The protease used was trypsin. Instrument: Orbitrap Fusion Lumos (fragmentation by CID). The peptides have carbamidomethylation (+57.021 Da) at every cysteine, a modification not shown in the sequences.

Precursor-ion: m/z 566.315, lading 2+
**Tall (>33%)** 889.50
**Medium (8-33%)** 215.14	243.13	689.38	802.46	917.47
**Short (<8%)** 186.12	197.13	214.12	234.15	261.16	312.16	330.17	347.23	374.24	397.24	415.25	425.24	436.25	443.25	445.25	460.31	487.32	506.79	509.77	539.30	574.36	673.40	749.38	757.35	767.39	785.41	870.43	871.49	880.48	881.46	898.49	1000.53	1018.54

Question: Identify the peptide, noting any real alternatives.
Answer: IESIDNILSK (confidence 0.99)

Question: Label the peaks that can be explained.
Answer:
215.14,a2
234.15,y2
243.13,b2
312.16,b3-H2O
330.17,b3
347.23,y3
415.25,a4
425.24,b4-H2O
436.25,y8-H2O++
443.25,b4
445.25,y8++
460.31,y4
509.77,y9++
574.36,y5
689.38,y6
767.39,b7-H2O
785.41,b7
802.46,y7
871.49,y8-H2O
880.48,b8-H2O
881.46,b8-NH3
889.50,y8
898.49,b8
1000.53,y9-H2O
1018.54,y9

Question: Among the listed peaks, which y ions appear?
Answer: y2, y3, y4, y5, y6, y7, y8 and y9.

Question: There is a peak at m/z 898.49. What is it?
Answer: The peak at m/z 898.49 belongs to b8, i.e. the first 8 residues (IESIDNIL), charge 1+.

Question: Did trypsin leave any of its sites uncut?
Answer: Missed cleavages: none.

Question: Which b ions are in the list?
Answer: b2, b3, b4, b7 and b8.